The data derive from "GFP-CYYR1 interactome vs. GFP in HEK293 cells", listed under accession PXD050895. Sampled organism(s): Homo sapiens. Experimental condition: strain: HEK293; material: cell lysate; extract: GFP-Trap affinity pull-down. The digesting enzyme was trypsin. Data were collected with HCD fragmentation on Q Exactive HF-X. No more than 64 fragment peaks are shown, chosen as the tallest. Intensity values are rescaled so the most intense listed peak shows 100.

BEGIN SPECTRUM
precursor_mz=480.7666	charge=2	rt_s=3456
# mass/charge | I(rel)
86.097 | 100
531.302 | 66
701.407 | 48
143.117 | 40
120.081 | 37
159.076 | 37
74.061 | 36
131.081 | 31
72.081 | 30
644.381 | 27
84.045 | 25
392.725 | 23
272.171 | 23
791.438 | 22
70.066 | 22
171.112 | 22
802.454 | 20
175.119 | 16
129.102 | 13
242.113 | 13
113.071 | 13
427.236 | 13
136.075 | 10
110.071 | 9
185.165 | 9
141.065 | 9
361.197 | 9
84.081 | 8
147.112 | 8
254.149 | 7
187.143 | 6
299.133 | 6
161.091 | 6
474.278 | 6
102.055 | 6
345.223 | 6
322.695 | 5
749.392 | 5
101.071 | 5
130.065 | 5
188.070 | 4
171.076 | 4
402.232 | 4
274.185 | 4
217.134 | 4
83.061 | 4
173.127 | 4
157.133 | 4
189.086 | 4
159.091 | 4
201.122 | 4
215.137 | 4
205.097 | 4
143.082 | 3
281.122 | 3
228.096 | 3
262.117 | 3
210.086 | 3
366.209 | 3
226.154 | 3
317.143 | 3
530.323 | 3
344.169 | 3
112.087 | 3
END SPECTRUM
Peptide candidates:
#1 ASTGLGIRW: 99%
PTMs: none
Theoretical neutral mass: 959.5189 Da
Share of listed intensity explained: 59%
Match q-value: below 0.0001
Observed mass: 959.519 Da
Residues whose order the peaks leave open: A1-S2
Annotation: imm. T = 74.061, imm. L/I = 86.097, imm. R-NH3 = 112.087, a_2 = 131.081, b_2-H2O = 141.065, GL-CO internal = 143.117, b_2 = 159.076, imm. W = 159.091, ST-CO internal = 161.091, ST-H2O internal = 171.076, GL internal = 171.112, ST internal = 189.086, y_1 = 205.097, b_3-H2O = 242.113, b_4-H2O = 299.133, b_4 = 317.143, y_5²⁺ = 322.695, y_2-NH3 = 344.169, y_2 = 361.197, y_7-H2O²⁺ = 392.725, y_3 = 474.278, y_4 = 531.302, y_5 = 644.381, y_6 = 701.407, y_7 = 802.454